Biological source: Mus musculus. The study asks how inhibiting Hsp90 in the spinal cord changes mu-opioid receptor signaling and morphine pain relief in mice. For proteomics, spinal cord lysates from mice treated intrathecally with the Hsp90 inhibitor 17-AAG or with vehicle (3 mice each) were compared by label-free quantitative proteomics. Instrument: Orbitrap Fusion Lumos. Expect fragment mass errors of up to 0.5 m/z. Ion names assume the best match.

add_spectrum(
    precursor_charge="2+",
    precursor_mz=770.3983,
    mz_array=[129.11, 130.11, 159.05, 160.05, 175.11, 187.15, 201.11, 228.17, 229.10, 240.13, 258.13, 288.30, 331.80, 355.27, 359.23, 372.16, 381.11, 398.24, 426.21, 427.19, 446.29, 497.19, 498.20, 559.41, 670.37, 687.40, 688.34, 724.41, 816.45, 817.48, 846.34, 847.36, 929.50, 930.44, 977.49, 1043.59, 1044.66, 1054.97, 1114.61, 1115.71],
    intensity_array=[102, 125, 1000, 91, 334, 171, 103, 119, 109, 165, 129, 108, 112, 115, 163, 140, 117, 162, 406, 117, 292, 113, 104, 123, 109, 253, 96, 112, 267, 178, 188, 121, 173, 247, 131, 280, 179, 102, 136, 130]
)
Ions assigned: 175.11 = y_1, 288.30 = y_2, 359.23 = y_3, 446.29 = y_4, 559.41 = y_5, 687.40 = y_6, 816.45 = y_7, 929.50 = y_8, 1043.59 = y_9, 1114.61 = y_10, 240.13 = b_2, 426.21 = b_3, 497.19 = b_4, 724.41 = b_6, 670.37 = y_6-NH3, 398.24 = a_3, 159.05 = imm(W), 427.19 = b_3 13C, 688.34 = y_6 13C, 817.48 = y_7 13C, 1044.66 = y_9 13C
Potential peptides:
1. [Dehydrated]-EQWANLEQLSAIR [very strong]
Modified residues: dehydration on the N-terminus
Matched intensity: 66%
Source protein: Spectrin beta chain, non-erythrocytic 1 (Sptbn1, Q62261)
Species: Mus musculus